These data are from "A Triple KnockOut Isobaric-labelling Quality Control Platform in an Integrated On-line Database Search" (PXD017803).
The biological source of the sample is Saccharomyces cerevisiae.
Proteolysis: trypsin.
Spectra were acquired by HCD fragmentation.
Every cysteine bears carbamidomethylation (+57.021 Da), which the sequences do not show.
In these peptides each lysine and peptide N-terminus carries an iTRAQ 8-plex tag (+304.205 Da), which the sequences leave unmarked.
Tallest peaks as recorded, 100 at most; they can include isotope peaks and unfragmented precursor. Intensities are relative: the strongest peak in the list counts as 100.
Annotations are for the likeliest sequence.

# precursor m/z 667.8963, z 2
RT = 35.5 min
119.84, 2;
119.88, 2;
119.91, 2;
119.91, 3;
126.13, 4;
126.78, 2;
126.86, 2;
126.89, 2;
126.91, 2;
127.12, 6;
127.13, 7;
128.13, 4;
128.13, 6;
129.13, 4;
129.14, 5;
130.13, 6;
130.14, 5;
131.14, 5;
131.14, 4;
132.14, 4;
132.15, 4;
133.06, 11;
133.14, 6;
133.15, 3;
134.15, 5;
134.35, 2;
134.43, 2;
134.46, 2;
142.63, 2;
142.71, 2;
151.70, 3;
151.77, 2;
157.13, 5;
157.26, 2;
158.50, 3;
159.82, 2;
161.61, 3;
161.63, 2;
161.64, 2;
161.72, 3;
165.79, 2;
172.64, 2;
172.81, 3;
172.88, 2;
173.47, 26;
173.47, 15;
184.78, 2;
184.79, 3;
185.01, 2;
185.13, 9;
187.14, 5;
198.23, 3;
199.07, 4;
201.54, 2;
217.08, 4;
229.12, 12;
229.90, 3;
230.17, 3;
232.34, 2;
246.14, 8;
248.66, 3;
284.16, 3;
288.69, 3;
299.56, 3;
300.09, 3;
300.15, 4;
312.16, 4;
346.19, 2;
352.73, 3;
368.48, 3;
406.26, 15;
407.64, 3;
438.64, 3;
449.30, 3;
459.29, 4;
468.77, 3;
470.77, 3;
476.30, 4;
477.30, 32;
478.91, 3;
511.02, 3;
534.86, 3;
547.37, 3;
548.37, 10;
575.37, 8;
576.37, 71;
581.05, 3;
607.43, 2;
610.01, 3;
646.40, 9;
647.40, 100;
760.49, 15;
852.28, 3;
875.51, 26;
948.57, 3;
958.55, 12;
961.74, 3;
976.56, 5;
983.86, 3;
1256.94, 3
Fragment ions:
- b4, 647.40
- b3, 576.37
- b2, 477.30
- b6, 875.51
- b1, 406.26
- b5, 760.49
- y2-NH3, 229.12
- b7-H2O, 958.55
- y1, 133.06
- a3, 548.37
- int(AL), 185.13
- y2, 246.14
- b7, 976.56
- int(AL-CO), 157.13
- int(DT), 217.08
- int(ALD), 300.15
- b2-H2O, 459.29
- int(DT-H2O), 199.07
- a7, 948.57
- a2, 449.30
Suggested sequence: TAVALDTILN (confidence 0.99)
Modified residues: only the fixed ones | Formula: C52[13C]7H103N14[15N]O19 | Error: +1.5 ppm | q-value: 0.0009 | Species: Saccharomyces cerevisiae | Termini: one end was not made by the enzyme | Residues whose order the peaks leave open: none